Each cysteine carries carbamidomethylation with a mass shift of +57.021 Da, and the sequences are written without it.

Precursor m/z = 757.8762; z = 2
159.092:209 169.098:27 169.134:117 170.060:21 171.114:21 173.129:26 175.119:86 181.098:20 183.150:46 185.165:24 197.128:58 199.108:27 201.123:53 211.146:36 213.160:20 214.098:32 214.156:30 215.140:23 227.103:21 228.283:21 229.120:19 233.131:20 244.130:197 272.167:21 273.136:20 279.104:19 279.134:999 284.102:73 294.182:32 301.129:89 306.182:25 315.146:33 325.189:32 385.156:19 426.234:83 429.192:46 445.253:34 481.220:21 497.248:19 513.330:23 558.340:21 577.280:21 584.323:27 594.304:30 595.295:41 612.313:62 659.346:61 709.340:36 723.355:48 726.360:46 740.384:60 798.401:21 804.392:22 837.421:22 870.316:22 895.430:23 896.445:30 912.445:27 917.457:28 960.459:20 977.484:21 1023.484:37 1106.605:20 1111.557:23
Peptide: WNPTLNWQPVPY
P(correct): 0.80
Ions assigned:
y2	279.134
b2	301.129
b5	612.313
b6	726.360
b7	912.445
b2-NH3	284.102
b4-H2O	481.220
b5-H2O	594.304
b5-NH3	595.295
b6-NH3	709.340
b8-NH3	1023.484
a2	273.136
a5	584.323
int PV-CO	169.134
int PT-CO	171.114
int PT-H2O	181.098
int PV	197.128
int PT	199.108
int TL	215.140
int PVP	294.182
int WQ	315.146
int QPV	325.189
int NPTL	426.234
int NWQ	429.192
immonium W	159.092

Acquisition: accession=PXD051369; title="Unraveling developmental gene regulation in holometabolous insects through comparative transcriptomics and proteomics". The sample was sourced from Bombyx mori. Conditions of this sample: material: whole animal; time: egg, freshly laid (white); stage: egg. The protein sample was treated with trypsin for digestion. Note that the data were acquired on Orbitrap Exploris 480 with HCD fragmentation.